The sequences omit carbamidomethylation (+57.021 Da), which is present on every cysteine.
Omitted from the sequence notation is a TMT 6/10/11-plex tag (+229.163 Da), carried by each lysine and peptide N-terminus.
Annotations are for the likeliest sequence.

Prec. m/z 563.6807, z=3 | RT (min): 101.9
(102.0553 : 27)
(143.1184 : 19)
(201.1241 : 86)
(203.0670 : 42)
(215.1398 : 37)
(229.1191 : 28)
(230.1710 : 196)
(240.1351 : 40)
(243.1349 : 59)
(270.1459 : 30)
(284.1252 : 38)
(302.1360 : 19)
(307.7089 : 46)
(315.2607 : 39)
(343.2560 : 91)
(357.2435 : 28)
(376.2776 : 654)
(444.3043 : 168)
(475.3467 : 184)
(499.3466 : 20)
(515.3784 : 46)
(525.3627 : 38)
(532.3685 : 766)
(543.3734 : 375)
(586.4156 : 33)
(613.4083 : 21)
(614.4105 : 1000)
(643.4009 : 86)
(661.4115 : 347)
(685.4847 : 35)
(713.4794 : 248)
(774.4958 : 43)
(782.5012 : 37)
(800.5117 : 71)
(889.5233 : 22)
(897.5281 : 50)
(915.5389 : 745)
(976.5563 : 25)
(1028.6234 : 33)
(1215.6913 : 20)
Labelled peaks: 376.2776: y1 +K | 475.3467: y2 +V | 532.3685: y3 +G | 661.4115: y4 +E | 774.4958: y5 +L | 889.5233: y6 +D | 976.5563: y7 +S | 343.2560: b1 +L | 444.3043: b2 +T | 543.3734: b3 +V | 614.4105: b4 +A | 713.4794: b5 +V | 800.5117: b6 +S | 915.5389: b7 +D | 1028.6234: b8 +L | 643.4009: y4-H2O | 525.3627: b3-H2O | 782.5012: b6-H2O | 897.5281: b7-H2O | 315.2607: a1 | 515.3784: a3 | 586.4156: a4 | 685.4847: a5 | 201.1241: int. TV | 203.0670: int. SD | 215.1398: int. LE-CO | 229.1191: int. DL | 243.1349: int. LE | 284.1252: int. VSD-H2O | 302.1360: int. VSD | 102.0553: Imm-E | 230.1710: cleaved tag
Putative peptide: LTVAVSDLEGVK - 99%
Modified residues: only the fixed ones; Elemental formula: C70[13C]8H135N15[15N]2O23; Intensity explained: 96%; Bonds covered: 11 of 11; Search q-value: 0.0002; Taxon: Desulfitobacterium hafniense; Stretches of unproven order: none

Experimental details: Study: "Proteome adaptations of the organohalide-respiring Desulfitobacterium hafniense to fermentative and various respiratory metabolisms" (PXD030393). Sample source (organism): Desulfitobacterium hafniense DCB-2. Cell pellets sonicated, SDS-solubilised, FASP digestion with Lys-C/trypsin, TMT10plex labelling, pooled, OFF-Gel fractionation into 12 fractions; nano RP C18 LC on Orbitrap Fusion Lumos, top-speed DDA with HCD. Protease used: trypsin. Run on Orbitrap Fusion Lumos, fragmented with HCD.